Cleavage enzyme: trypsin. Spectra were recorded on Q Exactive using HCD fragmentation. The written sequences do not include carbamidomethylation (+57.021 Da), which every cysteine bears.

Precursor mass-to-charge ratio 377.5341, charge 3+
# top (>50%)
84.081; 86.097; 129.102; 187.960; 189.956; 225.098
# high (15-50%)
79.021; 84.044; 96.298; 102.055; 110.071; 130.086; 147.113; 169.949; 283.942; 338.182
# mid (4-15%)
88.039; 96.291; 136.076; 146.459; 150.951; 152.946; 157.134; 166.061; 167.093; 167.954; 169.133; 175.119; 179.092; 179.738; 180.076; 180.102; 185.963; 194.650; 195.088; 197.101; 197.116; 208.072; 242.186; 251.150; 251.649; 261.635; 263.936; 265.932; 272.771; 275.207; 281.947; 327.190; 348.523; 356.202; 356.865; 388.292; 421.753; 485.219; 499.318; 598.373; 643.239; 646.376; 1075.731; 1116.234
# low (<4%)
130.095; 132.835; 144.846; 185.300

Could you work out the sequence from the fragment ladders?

Since the precursor at m/z 377.5341 has charge 3+, its neutral mass is 1129.580 Da.

y-ion ladder, read starting at the C-terminus, from H2O plus a proton (19.018):
y1 147.113: +128.095 = K
y2 275.207: +128.094 = K
y3 388.292: +113.085 = L/I
y5 646.376: +258.084 = tentatively E + E
Step from the final y ion to the whole peptide (MH+): 484.21 = a gap (residues unknown)

b series, read from the N-terminus, starting from a proton (1.007):
b2 225.098: +224.091 = a gap that may be H + S (this step gives no order)
b3 338.182: +113.084 = L/I
b4 485.219: +147.037 = M(+15.99)

From these steps alone: (224.091 Da)LM[Oxidation](258.084 Da)LKK. Read L as L or I.

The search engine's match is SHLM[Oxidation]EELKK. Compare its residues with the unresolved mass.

224.091 Da is SH, whose residues add up to 224.091.
258.084 Da is EE, whose residues add up to 258.085.
Calculated mass 1129.580 Da; observed 1129.580 Da.

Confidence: almost certain
Identified fragments: [(84.044, "immonium E-H2O"), (84.081, "immonium K-NH3"), (86.097, "immonium L/I"), (102.055, "immonium E"), (110.071, "immonium H"), (129.102, "y1-H2O"), (130.086, "y1-NH3"), (147.113, "y1"), (194.650, "y3++"), (197.101, "a2"), (225.098, "b2"), (275.207, "y2"), (338.182, "b3"), (348.523, "y8+++"), (356.202, "parent-CH4SO+++"), (388.292, "y3"), (485.219, "b4"), (499.318, "y4-H2O"), (646.376, "y5")]